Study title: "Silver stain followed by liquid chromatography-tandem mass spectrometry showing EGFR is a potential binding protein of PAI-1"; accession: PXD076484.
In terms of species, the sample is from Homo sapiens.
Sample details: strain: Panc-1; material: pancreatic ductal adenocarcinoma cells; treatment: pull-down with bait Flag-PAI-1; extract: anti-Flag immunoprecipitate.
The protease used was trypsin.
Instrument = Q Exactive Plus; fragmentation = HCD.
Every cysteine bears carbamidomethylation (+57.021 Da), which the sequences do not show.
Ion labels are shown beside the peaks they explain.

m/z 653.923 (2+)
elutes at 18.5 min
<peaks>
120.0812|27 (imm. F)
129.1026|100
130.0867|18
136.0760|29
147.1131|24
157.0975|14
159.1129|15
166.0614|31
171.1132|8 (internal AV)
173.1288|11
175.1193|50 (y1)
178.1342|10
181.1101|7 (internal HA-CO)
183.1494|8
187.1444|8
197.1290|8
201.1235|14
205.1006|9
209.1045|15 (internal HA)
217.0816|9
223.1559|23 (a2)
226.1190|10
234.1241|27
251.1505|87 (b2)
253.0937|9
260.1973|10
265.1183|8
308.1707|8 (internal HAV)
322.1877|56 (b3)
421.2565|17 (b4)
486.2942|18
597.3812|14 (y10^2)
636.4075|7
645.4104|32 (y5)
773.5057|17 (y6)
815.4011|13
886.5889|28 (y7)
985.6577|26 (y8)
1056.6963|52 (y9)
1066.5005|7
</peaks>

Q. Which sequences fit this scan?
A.
  LHAVLKPFLLR (confident)

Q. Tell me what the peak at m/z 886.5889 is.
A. The m/z 886.5889 peak is y7, meaning the last 7 residues (LKPFLLR), charge 1+.